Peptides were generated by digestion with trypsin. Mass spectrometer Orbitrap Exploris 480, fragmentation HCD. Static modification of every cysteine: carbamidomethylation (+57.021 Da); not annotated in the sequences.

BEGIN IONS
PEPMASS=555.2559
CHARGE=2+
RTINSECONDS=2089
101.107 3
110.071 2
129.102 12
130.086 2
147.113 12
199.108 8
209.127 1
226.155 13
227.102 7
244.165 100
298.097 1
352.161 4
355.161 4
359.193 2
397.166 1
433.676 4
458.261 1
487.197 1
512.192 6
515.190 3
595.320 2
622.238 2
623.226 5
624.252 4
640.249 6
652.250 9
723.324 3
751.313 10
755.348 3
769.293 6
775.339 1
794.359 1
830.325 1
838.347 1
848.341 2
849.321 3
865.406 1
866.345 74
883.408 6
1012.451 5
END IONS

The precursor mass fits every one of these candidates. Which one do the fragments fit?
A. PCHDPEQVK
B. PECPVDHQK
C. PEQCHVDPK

Option C.

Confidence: 0.99
Marked peaks:
mz,ion
147.113,y1
244.165,y2
359.193,y3
458.261,y4
595.320,y5
755.348,y6
883.408,y7
1012.451,y8
227.102,b2
355.161,b3
515.190,b4
652.250,b5
751.313,b6
866.345,b7
433.676,b7++
129.102,y1-H2O
130.086,y1-NH3
226.155,y2-H2O
865.406,y7-H2O
848.341,b7-H2O
849.321,b7-NH3
199.108,a2
487.197,a4
624.252,a5
723.324,a6
838.347,a7
298.097,internal CH
352.161,internal HVD
397.166,internal CHV
512.192,internal CHVD
101.107,immonium K
110.071,immonium H